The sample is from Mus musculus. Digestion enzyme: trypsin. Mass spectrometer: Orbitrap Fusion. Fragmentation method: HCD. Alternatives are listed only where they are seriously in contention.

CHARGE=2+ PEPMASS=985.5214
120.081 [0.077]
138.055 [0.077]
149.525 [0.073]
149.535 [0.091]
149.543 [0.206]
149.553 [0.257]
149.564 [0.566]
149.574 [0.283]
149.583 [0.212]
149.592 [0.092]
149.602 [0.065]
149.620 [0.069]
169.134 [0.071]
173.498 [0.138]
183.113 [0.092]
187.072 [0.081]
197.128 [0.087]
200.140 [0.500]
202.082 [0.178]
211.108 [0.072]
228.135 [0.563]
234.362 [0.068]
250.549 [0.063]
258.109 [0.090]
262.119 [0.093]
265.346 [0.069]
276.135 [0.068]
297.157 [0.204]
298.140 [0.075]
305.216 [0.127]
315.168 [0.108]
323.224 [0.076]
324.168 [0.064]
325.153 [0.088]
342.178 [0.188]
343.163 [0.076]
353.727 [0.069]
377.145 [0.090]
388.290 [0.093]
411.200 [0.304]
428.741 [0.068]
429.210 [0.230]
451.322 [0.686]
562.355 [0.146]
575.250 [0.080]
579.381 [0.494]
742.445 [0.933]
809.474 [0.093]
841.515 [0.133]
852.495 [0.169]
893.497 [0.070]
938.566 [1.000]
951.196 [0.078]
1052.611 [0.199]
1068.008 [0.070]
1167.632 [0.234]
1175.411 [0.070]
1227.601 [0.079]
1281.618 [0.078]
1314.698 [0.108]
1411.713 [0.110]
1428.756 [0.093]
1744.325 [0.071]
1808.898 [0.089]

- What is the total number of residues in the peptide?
  Its length is 14 residues.

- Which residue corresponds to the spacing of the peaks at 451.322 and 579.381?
  Peak-to-peak difference 128.059; matches glutamine (Q), residue mass 128.059.

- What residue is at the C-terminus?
  That is lysine (K).

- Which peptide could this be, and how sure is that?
  * NINSINFDNPVYQK(+304.21) (99%)

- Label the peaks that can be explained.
  451.322 is y1, 579.381 is y2, 742.445 is y3, 841.515 is y4, 938.566 is y5, 1052.611 is y6, 1167.632 is y7, 1314.698 is y8, 1428.756 is y9, 228.135 is b2, 342.178 is b3, 429.210 is b4, 562.355 is y2-NH3, 1411.713 is y9-NH3, 211.108 is b2-NH3, 324.168 is b3-H2O, 325.153 is b3-NH3, 411.200 is b4-H2O, 200.140 is a2, 169.134 is internal-PV-CO, 197.128 is internal-PV, 202.082 is internal-NS, 262.119 is internal-NF, 297.157 is internal-INS-H2O, 315.168 is internal-INS, 377.145 is internal-NFD, 120.081 is immonium F, 305.216 is whole tag

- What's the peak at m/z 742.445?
  The signal at m/z 742.445 is annotated y3: the last 3 residues (YQK), charge 1+.

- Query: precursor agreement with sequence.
  The error is +2.7 ppm relative to the theoretical m/z of 985.5188.

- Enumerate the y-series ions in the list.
  y1, y2, y3, y4, y5, y6, y7, y8 and y9.